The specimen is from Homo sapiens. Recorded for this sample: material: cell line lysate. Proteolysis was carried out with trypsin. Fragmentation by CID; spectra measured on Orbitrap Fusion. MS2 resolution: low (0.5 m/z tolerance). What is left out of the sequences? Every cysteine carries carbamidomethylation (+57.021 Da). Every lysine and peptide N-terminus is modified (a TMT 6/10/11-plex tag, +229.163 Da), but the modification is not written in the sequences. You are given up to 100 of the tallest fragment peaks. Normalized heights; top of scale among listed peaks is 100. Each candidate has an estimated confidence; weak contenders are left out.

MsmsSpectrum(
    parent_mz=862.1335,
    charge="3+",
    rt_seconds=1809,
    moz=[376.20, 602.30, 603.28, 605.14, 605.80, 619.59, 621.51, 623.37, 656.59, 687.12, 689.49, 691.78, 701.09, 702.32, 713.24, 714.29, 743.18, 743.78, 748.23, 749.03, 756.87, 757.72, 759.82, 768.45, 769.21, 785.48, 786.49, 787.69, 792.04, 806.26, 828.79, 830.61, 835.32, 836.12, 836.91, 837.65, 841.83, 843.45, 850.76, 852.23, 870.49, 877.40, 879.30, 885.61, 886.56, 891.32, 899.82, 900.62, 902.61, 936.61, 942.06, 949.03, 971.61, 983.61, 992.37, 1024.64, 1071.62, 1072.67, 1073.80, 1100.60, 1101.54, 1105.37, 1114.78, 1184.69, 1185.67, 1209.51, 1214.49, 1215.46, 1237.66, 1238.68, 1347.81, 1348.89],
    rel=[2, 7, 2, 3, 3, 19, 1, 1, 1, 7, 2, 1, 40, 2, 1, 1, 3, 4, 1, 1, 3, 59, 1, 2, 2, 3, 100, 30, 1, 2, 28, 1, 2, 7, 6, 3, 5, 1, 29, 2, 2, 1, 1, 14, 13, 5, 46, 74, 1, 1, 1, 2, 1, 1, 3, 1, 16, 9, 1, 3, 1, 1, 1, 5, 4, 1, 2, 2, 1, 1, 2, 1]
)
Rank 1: QIIEDQSGHYIWVPSPEK
Confidence: 99%
Mods: only the fixed ones; Chemical formula: C113[13C]8H184N26[15N]2O34; Calculated monoisotopic mass: 2583.3739 Da; Share of listed intensity explained: 64%; Source protein: Disks large homolog 3 (DLG3, Q92796); Location: 799-816
Peaks accounted for:
- 376.20: y1
- 602.30: y3
- 603.28: y3 isotope
- 619.59: b9 2+
- 689.49: y4
- 701.09: b10 2+
- 757.72: b11 2+
- 768.45: y5-H2O
- 786.49: y5
- 787.69: y5 isotope
- 850.76: b12 2+
- 885.61: y6
- 899.82: b13 2+
- 1071.62: y7
- 1072.67: y7 isotope
- 1100.60: b8
- 1101.54: b8 isotope
- 1184.69: y8
- 1237.66: b9
- 1238.68: b9 isotope
- 1347.81: y9
- 1348.89: y9 isotope